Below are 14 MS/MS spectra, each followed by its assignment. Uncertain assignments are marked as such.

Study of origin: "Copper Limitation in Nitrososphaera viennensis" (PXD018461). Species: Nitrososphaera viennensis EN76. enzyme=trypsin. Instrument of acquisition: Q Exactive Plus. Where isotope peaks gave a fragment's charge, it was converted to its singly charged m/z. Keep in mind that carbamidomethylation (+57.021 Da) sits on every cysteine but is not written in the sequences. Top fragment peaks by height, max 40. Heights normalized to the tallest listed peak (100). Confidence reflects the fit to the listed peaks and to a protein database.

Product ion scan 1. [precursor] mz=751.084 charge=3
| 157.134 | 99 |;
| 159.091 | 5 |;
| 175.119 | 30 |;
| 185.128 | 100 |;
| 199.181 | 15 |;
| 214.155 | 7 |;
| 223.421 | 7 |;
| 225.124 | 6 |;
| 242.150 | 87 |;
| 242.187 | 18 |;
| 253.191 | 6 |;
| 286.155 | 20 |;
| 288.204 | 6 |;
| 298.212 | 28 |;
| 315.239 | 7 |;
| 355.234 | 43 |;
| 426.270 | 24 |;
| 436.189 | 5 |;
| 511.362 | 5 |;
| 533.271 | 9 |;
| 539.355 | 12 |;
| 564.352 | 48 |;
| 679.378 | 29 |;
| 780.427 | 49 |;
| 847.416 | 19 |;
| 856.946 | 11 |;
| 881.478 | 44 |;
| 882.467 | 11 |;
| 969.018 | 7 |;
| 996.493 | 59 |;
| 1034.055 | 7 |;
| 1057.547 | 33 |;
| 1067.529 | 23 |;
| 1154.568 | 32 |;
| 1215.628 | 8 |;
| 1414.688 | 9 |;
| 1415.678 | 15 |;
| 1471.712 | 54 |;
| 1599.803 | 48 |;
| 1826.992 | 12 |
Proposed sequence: ALLQIIKGPYSADTTDYLLR
Posterior probability: 99%
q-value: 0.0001
Order taken from the database: A1-L2, P9-Y10, Y17-L18
Ions assigned: 185.128 is b2, 157.134 is a2, 242.150 is internal-LQ, 996.493 is y8, 1471.712 is y13, 780.427 is y6, 564.352 is y4, 1599.803 is y14, 881.478 is y7, 355.234 is internal-LLQ, 1154.568 is y10, 175.119 is y1, 679.378 is y5, 298.212 is b3, 426.270 is b4, 1067.529 is y9, 242.187 is internal-IK, 539.355 is b5, 856.946 is y15++, 1414.688 is y12, 1034.055 is y18++, 214.155 is internal-LQ-CO, 969.018 is y17-NH3++, 288.204 is y2, 511.362 is a5

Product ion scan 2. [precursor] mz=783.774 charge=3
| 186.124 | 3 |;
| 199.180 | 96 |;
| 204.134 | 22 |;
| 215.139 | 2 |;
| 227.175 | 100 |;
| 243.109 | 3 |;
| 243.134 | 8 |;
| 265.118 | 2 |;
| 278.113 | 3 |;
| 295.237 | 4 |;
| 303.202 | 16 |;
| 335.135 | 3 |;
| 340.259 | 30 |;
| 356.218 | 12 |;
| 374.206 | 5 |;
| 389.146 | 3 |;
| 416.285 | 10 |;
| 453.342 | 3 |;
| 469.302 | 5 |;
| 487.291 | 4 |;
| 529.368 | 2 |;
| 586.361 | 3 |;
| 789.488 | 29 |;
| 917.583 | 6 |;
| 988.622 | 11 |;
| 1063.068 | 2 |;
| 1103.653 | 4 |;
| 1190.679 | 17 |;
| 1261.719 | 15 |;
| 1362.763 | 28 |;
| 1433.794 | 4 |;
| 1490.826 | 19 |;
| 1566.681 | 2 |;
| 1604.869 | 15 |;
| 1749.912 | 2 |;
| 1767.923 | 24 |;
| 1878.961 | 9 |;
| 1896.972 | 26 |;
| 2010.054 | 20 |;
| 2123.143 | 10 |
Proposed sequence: LIILEYNGATASDAKPYLLVGK
Posterior probability: 99%
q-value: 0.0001
Order taken from the database: P16-Y17, G21-K22
Ions assigned: 227.175 is b2, 199.180 is a2, 340.259 is b3, 789.488 is y7, 1362.763 is y13, 1896.972 is y18, 1767.923 is y17, 204.134 is y2, 2010.054 is y19, 1490.826 is y15, 1190.679 is y11, 303.202 is y3, 1261.719 is y12, 1604.869 is y16, 356.218 is internal-ILE, 988.622 is y9, 2123.143 is y20, 416.285 is y4, 1878.961 is y18-H2O, 243.134 is internal-LE, 917.583 is y8, 469.302 is internal-IILE, 374.206 is internal-PYL, 1103.653 is y10, 487.291 is internal-PYLL, 1433.794 is y14, 586.361 is internal-PYLLV, 243.109 is internal-NGA, 186.124 is y2-H2O, 453.342 is b4, 335.135 is internal-YNG, 278.113 is internal-YN, 215.139 is internal-LE-CO, 529.368 is y5, 1749.912 is y17-H2O

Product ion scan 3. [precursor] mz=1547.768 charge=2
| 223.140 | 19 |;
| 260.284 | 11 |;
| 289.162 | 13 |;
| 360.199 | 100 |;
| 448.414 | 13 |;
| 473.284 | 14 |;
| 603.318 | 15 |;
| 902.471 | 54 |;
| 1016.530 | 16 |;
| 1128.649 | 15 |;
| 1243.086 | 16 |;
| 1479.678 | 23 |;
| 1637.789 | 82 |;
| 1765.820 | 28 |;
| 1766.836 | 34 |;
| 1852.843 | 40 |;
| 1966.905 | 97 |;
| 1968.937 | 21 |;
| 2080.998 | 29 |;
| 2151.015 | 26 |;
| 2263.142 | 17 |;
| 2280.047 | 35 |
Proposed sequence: LLDQFVVEAINSGAGTAFNMNSNEVIANR
Posterior probability: 90%
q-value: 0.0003
Order taken from the database: L1-V7, A9-I10, G13-A14, G15-T16, A17-M20, S22-V25, N28-R29
Ions assigned: 360.199 is y3, 1966.905 is y19, 1637.789 is y15, 902.471 is y8, 1852.843 is y18, 2280.047 is y22, 1766.836 is y17 isotope, 1765.820 is y17, 2151.015 is y21, 1479.678 is y13, 1016.530 is y9, 1128.649 is b10, 473.284 is y4, 289.162 is y2

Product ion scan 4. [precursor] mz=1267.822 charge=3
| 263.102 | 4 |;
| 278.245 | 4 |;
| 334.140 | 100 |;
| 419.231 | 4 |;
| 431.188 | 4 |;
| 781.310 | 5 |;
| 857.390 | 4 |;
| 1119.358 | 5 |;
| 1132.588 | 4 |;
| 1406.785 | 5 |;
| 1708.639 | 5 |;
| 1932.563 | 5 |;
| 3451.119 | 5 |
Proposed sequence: AFDLPLDGHAAESHDDDEESSMDM(+15.99)SGNMTGNNM(+15.99)TQ
Posterior probability: 15%
Other candidates: AFDLPLDGHAAESHDDDEESSM(+15.99)DMSGNMTGNNM(+15.99)TQ 15%; AFDLPLDGHAAESHDDDEESSMDMSGNM(+15.99)TGNNM(+15.99)TQ 15%
Localization is not certain.
Ions assigned (best match): 334.140 is b3, 781.310 is y7, 263.102 is internal-FD

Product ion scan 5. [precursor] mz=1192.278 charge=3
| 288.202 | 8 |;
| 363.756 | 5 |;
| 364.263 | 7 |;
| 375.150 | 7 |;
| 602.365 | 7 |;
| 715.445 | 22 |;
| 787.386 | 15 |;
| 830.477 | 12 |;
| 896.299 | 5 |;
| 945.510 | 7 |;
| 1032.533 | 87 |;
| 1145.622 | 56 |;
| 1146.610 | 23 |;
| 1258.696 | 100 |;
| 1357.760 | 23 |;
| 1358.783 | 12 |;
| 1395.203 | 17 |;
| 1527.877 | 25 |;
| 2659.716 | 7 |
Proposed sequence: VESSAEALAEINKMGDTSDVGLVLLSDDIGKEIR
Posterior probability: 90%
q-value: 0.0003
Order taken from the database: V1-L8, A9-V20, G21-L22, G30-E32, I33-R34
Ions assigned: 1258.696 is y11, 1032.533 is y9, 1145.622 is y10, 1527.877 is y14, 1357.760 is y12, 715.445 is y6, 787.386 is b8, 830.477 is y7, 288.202 is y2, 375.150 is internal-ESSA, 945.510 is y8, 602.365 is y5

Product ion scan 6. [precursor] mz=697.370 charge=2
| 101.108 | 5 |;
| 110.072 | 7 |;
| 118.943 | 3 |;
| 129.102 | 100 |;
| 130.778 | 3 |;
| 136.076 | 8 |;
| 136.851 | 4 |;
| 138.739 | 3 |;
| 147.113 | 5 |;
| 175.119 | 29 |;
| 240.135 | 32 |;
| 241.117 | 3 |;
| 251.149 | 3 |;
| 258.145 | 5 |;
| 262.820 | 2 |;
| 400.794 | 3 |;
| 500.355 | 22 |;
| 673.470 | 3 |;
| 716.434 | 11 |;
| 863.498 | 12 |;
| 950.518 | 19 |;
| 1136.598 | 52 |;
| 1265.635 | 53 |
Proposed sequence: KEGESFTDVILR
Posterior probability: 99%
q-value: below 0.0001
Order taken from the database: G3-S5, T7-D8, V9-L11
Ions assigned: 1265.635 is y11, 1136.598 is y10, 240.135 is b2-H2O, 175.119 is y1, 500.355 is y4, 863.498 is y7, 716.434 is y6, 258.145 is b2, 101.108 is a1, 241.117 is b2-NH3

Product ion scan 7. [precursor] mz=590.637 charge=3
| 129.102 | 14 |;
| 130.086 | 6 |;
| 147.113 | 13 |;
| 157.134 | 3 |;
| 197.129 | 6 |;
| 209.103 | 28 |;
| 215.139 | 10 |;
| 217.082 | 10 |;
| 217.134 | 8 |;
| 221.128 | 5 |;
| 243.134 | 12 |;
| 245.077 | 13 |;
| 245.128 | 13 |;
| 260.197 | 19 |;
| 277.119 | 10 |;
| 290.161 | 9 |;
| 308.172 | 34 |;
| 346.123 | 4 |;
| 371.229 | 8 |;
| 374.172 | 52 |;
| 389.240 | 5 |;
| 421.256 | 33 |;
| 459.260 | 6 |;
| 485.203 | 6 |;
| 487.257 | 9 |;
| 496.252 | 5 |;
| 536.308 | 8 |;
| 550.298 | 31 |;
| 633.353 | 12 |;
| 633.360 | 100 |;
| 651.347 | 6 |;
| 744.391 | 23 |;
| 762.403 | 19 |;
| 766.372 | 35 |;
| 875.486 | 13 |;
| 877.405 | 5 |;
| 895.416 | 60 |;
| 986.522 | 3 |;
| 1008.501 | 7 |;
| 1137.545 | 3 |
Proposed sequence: HAVIETDELEPFEIK
Posterior probability: 99%
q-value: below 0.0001
Order taken from the database: H1-A2
Ions assigned: 633.360 is y5, 895.416 is b8, 374.172 is internal-EPF, 766.372 is b7, 308.172 is b3, 421.256 is b4, 550.298 is b5, 209.103 is b2, 744.391 is y6-H2O, 260.197 is y2, 762.403 is y6, 129.102 is y1-H2O, 875.486 is y7, 245.077 is internal-DE, 245.128 is internal-PF, 147.113 is y1, 243.134 is internal-IE, 215.139 is internal-IE-CO, 217.082 is internal-TD, 277.119 is internal-FE, 487.257 is internal-LEPF, 290.161 is b3-H2O, 371.229 is y3-H2O, 536.308 is y4, 217.134 is internal-PF-CO, 1008.501 is b9, 651.347 is b6, 130.086 is y1-NH3, 389.240 is y3, 877.405 is b8-H2O, 346.123 is internal-ETD, 986.522 is y8-H2O, 1137.545 is b10

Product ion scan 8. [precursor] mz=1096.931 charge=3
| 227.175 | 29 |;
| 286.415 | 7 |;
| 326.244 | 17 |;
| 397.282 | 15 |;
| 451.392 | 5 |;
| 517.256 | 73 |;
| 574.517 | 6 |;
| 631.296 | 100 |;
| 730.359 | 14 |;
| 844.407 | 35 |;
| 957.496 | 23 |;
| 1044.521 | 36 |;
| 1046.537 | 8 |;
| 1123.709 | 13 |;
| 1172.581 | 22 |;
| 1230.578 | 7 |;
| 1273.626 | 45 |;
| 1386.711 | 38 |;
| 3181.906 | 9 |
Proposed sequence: LLVAISEIKGVGYNFAQVLTQSLNVNPNMR
Posterior probability: 90%
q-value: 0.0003
Order taken from the database: I5-V11, G12-V18, P27-R30
Ions assigned: 631.296 is y5, 517.256 is y4, 1273.626 is y11, 1386.711 is y12, 1044.521 is y9, 844.407 is y7, 227.175 is b2, 957.496 is y8, 1172.581 is y10, 326.244 is b3, 397.282 is b4, 730.359 is y6, 1123.709 is b11

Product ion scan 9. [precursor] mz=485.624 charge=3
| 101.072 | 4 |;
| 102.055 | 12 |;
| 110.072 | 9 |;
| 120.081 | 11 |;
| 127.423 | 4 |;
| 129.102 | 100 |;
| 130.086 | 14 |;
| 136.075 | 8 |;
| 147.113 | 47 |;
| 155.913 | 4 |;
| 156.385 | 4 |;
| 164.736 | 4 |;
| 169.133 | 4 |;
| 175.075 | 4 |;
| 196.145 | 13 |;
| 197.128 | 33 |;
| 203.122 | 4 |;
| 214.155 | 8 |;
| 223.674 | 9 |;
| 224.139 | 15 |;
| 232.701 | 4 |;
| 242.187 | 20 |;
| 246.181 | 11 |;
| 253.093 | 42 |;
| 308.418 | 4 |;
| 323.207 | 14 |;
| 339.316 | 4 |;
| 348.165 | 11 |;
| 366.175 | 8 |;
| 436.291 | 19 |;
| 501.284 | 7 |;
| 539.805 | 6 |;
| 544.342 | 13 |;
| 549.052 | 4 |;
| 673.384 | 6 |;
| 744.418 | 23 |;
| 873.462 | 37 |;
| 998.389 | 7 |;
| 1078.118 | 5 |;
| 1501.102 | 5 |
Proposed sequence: QLVLKEAEGQLVK
Posterior probability: 99%
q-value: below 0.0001
Order taken from the database: Q1-L4, G9-L11
Ions assigned: 129.102 is y1-H2O, 147.113 is y1, 873.462 is y8, 744.418 is y7, 242.187 is internal-LK, 436.291 is b4-H2O, 224.139 is b2-H2O, 130.086 is y1-NH3, 323.207 is b3-H2O, 544.342 is y5, 102.055 is imm E, 246.181 is y2, 214.155 is a2, 501.284 is y9++, 539.805 is b10-H2O++, 673.384 is y6, 101.072 is a1

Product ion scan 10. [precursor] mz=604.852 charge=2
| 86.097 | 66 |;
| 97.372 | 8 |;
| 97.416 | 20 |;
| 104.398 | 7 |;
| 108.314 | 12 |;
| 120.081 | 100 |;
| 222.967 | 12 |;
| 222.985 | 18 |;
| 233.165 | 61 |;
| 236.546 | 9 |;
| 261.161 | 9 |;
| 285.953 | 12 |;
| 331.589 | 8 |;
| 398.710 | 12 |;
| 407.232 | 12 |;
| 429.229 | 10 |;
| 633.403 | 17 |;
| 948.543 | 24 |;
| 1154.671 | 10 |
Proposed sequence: FLDSILIM(+15.99)LK
Posterior probability: 90%
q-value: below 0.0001
Order taken from the database: F1-L2, D3-I5, M8-K10
Ions assigned: 120.081 is imm F, 86.097 is imm L/I, 233.165 is a2, 948.543 is y8, 633.403 is y5, 407.232 is y3, 261.161 is b2

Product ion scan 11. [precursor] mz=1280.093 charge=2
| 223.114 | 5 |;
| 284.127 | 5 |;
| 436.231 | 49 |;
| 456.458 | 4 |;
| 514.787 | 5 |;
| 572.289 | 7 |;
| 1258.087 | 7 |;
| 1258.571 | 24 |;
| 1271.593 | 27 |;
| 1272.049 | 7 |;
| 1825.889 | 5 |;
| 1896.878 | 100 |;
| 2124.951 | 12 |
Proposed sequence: TSPYVDLGFEENRTSPNTDFNR
Posterior probability: 60%
Ions assigned: 1896.878 is y16, 436.231 is y3, 1271.593 is prec-NH3++

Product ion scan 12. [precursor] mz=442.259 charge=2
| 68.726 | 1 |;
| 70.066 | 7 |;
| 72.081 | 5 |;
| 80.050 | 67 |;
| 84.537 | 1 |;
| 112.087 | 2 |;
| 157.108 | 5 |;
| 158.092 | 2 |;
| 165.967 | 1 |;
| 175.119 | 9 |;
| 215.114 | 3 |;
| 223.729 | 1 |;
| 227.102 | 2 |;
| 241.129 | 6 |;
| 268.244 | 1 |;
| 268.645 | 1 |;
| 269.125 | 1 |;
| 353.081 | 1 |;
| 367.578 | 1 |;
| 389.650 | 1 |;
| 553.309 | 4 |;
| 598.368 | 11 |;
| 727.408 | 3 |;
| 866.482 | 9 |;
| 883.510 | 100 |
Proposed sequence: REPVAVGR
Posterior probability: 99%
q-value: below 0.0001
Order taken from the database: P3-A5, V6-G7
Ions assigned: 883.510 is prec, 598.368 is y6, 175.119 is y1, 70.066 is imm P, 72.081 is imm V, 157.108 is y1-H2O, 553.309 is b5, 215.114 is y2-NH3, 727.408 is y7, 158.092 is y1-NH3, 112.087 is imm R-NH3, 269.125 is b2-NH3, 268.645 is b5-NH3++

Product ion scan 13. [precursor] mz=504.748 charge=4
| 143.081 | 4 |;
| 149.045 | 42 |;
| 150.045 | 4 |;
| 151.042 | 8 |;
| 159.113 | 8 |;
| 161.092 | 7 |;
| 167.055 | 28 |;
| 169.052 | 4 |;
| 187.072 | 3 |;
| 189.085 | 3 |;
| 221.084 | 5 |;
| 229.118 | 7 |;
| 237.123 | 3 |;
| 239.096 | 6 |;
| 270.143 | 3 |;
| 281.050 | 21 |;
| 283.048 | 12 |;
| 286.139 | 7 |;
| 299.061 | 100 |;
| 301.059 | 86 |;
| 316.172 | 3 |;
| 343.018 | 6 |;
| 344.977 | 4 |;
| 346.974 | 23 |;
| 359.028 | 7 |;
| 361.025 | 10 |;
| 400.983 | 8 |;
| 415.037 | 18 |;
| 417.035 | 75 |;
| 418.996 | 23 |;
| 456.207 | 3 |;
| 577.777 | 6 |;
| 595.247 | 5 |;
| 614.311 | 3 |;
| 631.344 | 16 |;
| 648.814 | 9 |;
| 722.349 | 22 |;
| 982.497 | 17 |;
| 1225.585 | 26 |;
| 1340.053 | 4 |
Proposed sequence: TSVEGVFAAGDVHDHRYR
Posterior probability: 90%
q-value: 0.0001
Order taken from the database: T1-S2, V3-V6, G10-D11, V12-D14, H15-R18
Ions assigned: 1225.585 is y10, 722.349 is y12++, 982.497 is y7, 631.344 is y4, 648.814 is y11++, 161.092 is a2, 577.777 is y9++, 316.172 is y4++, 456.207 is b5-H2O, 614.311 is y4-NH3, 270.143 is b3-H2O, 189.085 is b2

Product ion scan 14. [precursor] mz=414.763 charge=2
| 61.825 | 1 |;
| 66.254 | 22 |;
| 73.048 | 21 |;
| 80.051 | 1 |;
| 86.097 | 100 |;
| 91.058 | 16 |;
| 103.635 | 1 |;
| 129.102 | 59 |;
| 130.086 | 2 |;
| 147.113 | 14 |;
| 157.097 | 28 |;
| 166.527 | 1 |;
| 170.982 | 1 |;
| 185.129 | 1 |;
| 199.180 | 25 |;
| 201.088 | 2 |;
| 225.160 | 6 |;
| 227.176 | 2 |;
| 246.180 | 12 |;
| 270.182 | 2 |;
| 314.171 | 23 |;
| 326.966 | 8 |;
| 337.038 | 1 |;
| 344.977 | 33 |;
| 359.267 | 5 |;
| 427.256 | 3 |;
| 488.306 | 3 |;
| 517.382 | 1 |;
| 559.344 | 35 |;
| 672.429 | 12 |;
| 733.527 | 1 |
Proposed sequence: GVVVLDVK
Posterior probability: 90%
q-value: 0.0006
Order taken from the database: G1-V2, V3-D6
Ions assigned: 86.097 is imm L/I, 129.102 is a2, 157.097 is b2, 147.113 is y1, 246.180 is y2, 672.429 is y6, 427.256 is internal-VVLD, 130.086 is y1-NH3